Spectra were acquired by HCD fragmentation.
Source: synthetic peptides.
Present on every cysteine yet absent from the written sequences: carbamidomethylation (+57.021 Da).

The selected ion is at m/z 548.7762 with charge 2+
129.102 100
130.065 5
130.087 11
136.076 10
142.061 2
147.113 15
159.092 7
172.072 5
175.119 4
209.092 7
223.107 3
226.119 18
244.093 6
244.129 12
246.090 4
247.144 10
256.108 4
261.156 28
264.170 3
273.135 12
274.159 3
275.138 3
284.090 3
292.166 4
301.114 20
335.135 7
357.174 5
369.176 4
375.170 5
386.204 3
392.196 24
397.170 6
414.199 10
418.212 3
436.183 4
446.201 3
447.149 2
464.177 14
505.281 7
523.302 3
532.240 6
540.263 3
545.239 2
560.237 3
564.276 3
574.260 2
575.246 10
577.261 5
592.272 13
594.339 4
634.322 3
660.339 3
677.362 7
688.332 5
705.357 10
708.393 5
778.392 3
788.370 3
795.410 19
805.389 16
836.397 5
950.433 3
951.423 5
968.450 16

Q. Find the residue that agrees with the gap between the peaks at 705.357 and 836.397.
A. A difference of 131.040 is observed; it matches methionine (M), residue mass 131.040.

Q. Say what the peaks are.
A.
mz,ion
129.102,y1-H2O
261.156,y2
392.196,y3
301.114,GNE internal
805.389,y7
968.450,y8
147.113,y1
464.177,YGNE internal
592.272,b5
244.129,y2-NH3
130.087,y1-NH3
136.076,imm. Y
575.246,b5-NH3
705.357,b6
414.199,GNEI internal
505.281,y4
677.362,a6
335.135,YGN internal
244.093,NE internal
357.174,NEI internal
951.423,y8-NH3
688.332,b6-NH3
836.397,b7
172.072,GN internal
375.170,y3-NH3
292.166,b2
246.090,MN internal
540.263,p-NH3++
264.170,a2
446.201,b4-NH3
275.138,b2-NH3
564.276,a5
634.322,y5
950.433,b8
574.260,b5-H2O

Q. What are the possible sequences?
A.
  KYGNEIMNK, 0.99

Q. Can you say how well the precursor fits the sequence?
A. Theoretical m/z 548.7764; mass error -0.4 ppm.

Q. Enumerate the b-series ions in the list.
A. b2, b5, b6, b7 and b8.